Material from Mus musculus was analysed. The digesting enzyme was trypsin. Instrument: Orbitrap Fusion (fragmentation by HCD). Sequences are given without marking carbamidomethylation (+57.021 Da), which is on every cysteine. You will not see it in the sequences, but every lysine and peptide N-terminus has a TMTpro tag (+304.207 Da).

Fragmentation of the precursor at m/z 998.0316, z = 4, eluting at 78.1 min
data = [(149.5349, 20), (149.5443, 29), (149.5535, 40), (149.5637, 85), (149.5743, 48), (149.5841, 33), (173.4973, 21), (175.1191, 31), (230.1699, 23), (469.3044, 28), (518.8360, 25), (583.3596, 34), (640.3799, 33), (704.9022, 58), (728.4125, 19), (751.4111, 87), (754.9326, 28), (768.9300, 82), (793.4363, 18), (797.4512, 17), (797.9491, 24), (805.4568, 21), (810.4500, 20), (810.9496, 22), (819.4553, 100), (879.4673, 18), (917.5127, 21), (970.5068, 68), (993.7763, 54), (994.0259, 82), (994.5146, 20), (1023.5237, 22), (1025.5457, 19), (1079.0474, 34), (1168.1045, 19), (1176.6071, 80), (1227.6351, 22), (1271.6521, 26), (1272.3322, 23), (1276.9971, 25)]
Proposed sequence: AKEVENEQTPVSEPEEEKGSQPGPPVER (99%)
PTMs: only the fixed ones; Molecular formula: C153[13C]21H281N39[15N]6O60; Calculated mass: 3988.0847 Da; Mass error: +3.2 ppm; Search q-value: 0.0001; Source protein: Band 4.1-like protein 2 (Epb41l2, O70318); Residues: 27-54; Organism: Mus musculus; Precursor neutral mass: 3988.097 Da; Residues the ladder does not order: A1-E3, P10-V11, S12-E13, P14-E17, G19-S20, P22-E27
Fragment assignments:
y1	175.1191
b3++	469.3044
b4++	518.8360
b5++	583.3596
b6++	640.3799
b7++	704.9022
y11++	728.4125
y7	751.4111
b8++	768.9300
b9-H2O++	810.4500
b9-NH3++	810.9496
b9++	819.4553
y8	879.4673
b11++	917.5127
y15++	970.5068
precursor-NH3++++	993.7763
precursor-NH3++++ M+1	994.0259
y10	1023.5237
b13++	1025.5457
y19++	1176.6071
b27+++	1272.3322